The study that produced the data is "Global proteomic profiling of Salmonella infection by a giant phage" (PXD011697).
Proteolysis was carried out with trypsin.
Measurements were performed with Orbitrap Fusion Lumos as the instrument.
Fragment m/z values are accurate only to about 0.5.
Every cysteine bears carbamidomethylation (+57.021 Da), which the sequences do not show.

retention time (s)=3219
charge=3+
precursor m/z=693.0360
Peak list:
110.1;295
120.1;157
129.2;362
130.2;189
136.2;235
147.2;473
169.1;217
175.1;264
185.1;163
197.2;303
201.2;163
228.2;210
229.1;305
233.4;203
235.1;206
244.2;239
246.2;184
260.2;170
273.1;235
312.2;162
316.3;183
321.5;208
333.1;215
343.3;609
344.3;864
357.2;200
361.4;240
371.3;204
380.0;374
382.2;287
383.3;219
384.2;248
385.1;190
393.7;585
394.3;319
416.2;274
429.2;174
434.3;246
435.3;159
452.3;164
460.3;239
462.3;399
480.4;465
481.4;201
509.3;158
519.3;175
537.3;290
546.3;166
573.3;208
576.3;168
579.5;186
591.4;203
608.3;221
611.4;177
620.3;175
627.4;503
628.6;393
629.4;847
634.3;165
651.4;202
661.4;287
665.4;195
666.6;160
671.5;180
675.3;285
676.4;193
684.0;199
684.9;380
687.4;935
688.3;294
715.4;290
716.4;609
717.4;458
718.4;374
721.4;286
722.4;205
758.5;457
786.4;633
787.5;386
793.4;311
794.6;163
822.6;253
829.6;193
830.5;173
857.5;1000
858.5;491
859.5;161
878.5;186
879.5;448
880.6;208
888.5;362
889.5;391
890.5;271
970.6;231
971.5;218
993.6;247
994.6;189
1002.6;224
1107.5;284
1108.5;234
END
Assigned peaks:
  147.2 y1
  246.2 y2
  343.3 y3
  480.4 y4
  608.3 y5
  721.4 y6
  361.4 y6++
  822.6 y7
  879.5 y8
  993.6 y9
  627.4 y17+++
  460.3 b3
  573.3 b4
  344.3 b5++
  786.4 b6
  393.7 b6++
  857.5 b7
  970.6 b8
  129.2 y1-H2O
  228.2 y2-H2O
  462.3 y4-H2O
  110.1 Imm-H
  481.4 y4 isotope
  787.5 b6 isotope
  858.5 b7 isotope
  880.6 y8 isotope
  994.6 y9 isotope
Possible identities:
#1 (ac)-RNM(ox)INVALNNGTLQHPVK	0.85
#2 none of these	0.15
Mass error: -1.8 ppm
Intensity explained: 36%
Cleavages seen: 16 of 17
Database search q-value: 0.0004